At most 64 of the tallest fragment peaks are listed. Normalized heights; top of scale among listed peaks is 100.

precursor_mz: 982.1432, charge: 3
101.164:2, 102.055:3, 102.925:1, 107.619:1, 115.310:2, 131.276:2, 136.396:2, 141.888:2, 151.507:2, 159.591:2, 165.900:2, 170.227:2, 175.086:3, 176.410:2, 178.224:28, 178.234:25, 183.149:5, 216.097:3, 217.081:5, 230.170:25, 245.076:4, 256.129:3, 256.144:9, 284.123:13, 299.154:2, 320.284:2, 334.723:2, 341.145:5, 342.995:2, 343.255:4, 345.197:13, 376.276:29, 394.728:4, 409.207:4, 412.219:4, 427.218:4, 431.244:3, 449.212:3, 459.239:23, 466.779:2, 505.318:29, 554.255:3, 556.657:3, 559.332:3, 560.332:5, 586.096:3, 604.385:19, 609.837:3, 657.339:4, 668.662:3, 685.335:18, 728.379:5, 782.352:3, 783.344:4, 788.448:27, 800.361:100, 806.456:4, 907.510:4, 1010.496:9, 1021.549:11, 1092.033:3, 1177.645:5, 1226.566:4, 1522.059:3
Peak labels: 376.276 y1, 505.318 y2, 604.385 y3, 806.456 y4, 907.510 y5, 1021.549 y6, 1177.645 y8, 345.197 b1, 459.239 b2, 685.335 b4, 800.361 b5, 1010.496 b7, 1226.566 b9, 788.448 y4-H2O, 394.728 y4-H2O^2, 782.352 b5-H2O, 431.244 a2, 657.339 a4, 216.097 internal NT, 217.081 internal TD, 245.076 internal ED, 284.123 internal PAD, 341.145 internal NPE, 427.218 internal DPLT, 554.255 internal PADGVN, 102.055 imm(E), 230.170 cleaved tag
Peptide call: [TMT6plex]-DNPEDPLTDEEPADGVNTW[Oxidation]VEK[TMT6plex]
Posterior probability: 0.90
Share of listed intensity explained: 71% | Bonds covered: 13 of 21 | Measured neutral mass: 2943.408 Da | Residues the ladder does not order: P3-E4, P6-L7, T8-D9, E10-D14, G15-V16

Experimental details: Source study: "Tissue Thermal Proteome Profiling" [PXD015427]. The sample was sourced from Rattus norvegicus. Proteins were cut into peptides with trypsin. Acquired on Q Exactive with HCD.